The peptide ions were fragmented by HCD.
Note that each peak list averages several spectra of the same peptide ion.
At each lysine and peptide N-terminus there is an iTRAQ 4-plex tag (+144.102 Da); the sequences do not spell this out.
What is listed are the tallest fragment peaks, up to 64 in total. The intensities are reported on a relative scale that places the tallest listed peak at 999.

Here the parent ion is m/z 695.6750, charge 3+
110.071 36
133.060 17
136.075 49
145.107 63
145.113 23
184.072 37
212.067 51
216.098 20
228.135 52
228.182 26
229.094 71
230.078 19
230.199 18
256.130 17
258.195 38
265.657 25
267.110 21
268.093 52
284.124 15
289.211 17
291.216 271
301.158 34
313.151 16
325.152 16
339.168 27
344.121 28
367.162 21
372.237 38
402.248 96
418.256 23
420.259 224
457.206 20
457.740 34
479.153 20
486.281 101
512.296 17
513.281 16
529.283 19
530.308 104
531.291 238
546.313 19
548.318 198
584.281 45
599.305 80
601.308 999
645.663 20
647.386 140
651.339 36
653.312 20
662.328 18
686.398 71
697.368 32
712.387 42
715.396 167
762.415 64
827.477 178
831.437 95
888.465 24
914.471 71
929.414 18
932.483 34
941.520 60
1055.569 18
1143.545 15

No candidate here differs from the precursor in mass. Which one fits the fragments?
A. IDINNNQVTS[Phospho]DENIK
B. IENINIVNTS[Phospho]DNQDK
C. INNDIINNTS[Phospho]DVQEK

C

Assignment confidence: very likely
Marked peaks: y(1) = 291.22; y(2) = 420.26; y(3) = 548.32; y(4) = 647.39; y(5) = 762.42; y(6) = 929.41; b(1) = 258.20; b(2) = 372.24; b(3) = 486.28; b(4) = 601.31; b(6) = 827.48; b(7) = 941.52; b(8) = 1055.57; y(2)-H2O = 402.25; y(3)-H2O = 530.31; y(3)-NH3 = 531.29; y(3)-H2O 2+ = 265.66; y(6)-H3PO4 = 831.44; y(7)-H3PO4 = 932.48; b(4)-NH3 = 584.28; b(5)-NH3 = 697.37; a(1) = 230.20; internal NT = 216.10; internal IN = 228.14; internal NN = 229.09; internal ND = 230.08; internal NND = 344.12; internal NNDI = 457.21; whole tag = 145.11